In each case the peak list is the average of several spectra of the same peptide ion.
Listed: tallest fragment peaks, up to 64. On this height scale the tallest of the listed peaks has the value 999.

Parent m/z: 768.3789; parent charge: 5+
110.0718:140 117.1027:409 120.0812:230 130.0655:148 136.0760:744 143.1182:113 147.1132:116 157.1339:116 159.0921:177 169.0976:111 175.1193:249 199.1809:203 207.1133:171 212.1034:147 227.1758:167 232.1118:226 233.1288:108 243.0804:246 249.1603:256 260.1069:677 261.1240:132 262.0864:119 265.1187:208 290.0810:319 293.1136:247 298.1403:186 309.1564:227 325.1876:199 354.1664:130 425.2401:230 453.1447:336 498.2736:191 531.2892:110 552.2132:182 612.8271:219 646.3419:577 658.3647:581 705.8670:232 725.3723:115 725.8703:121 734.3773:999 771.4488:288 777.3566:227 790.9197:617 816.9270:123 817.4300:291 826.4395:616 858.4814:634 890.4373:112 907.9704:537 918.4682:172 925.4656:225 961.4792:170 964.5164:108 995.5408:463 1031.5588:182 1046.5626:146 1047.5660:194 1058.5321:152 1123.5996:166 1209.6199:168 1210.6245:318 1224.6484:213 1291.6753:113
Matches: {"VC(cam)EYIAETSAHDKTASFLYALGWTQHSIGAQNIR": "90%"}
Calculated mass: 3836.8581 Da
Marked peaks: 734.3773 (y13++); 136.0760 (imm. Y); 260.1069 (b2); 858.4814 (y8); 790.9197 (y14++); 826.4395 (y15++); 658.3647 (y6); 907.9704 (y16++); 995.5408 (y9); 453.1447 (C(cam)EY internal); 290.0810 (C(cam)E internal); 817.4300 (y15-H2O++); 771.4488 (y7); 175.1193 (y1); 293.1136 (EY internal); 705.8670 (y12++); 120.0812 (imm. F); 232.1118 (a2); 612.8271 (y11++); 1224.6484 (y11); 265.1187 (EY-CO internal); 498.2736 (y9++); 552.2132 (b4); 159.0921 (imm. W); 1123.5996 (y10); 1058.5321 (y29+++); 110.0718 (imm. H); 725.8703 (y13-NH3++); 262.0864 (C(cam)E-CO internal); 725.3723 (y13-H2O++); 964.5164 (y17++)

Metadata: The sample analysed here came from Escherichia coli. These are HCD spectra.